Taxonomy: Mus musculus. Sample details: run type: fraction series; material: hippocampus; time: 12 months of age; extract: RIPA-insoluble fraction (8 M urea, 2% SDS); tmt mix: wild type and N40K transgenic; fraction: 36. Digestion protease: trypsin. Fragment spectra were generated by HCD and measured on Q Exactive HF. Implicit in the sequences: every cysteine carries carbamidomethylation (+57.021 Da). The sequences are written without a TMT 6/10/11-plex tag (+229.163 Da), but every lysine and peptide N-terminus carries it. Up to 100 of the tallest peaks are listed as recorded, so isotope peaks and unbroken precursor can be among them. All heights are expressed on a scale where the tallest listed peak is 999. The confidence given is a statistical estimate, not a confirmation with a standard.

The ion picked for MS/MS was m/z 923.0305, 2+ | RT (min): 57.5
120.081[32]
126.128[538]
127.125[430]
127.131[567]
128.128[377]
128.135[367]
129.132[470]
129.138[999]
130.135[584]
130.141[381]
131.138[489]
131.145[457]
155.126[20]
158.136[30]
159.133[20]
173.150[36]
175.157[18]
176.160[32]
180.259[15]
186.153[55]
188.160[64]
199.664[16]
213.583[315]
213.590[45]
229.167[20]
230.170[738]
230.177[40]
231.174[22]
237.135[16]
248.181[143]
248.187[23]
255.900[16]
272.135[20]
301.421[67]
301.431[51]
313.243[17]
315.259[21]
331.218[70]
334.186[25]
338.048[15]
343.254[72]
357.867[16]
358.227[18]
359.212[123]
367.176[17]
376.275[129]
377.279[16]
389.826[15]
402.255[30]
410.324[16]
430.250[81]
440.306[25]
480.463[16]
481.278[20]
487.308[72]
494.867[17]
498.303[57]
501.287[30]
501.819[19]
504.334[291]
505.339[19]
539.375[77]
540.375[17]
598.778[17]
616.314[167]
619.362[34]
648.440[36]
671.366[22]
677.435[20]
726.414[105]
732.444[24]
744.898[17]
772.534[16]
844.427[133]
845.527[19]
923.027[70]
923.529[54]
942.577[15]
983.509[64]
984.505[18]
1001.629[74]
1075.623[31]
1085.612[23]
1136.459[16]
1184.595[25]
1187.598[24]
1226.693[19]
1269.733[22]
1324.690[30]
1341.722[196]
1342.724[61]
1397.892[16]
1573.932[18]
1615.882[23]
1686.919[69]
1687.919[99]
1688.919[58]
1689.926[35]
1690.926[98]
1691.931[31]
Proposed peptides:
  EAADLDRLIDQK (0.99)
PTMs: only the fixed ones | Calculated monoisotopic mass: 1844.0409 Da | Matched intensity: 78% | Backbone bonds with an ion: 10 of 11 | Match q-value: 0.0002 | Organism: Mus musculus | Observed mass: 1844.046 Da
Assigned peaks: 129.138: tag reporter; 230.170: tag ion; 130.135: tag reporter; 127.131: tag reporter; 126.128: tag reporter; 131.138: tag reporter; 129.132: tag reporter; 131.145: tag reporter; 127.125: tag reporter; 130.141: tag reporter; 128.128: tag reporter; 128.135: tag reporter; 504.334: y2; 1341.722: b10; 616.314: b4; 844.427: b6; 376.275: y1; 359.212: b1; 430.250: b2; 1001.629: y6; 487.308: y2-NH3; 923.027: p++; 331.218: a1; 983.509: b7-NH3; 1342.724: b10 isotope; 498.303: int(LDRL); 923.529: p++ isotope; 619.362: y3; 1324.690: b10-NH3; 402.255: a2; 501.287: b3; 732.444: y4; 231.174: tag ion isotope; 671.366: b10++; 1226.693: b9; 845.527: y5; 505.339: y2 isotope; 984.505: b7-NH3 isotope; 377.279: y1 isotope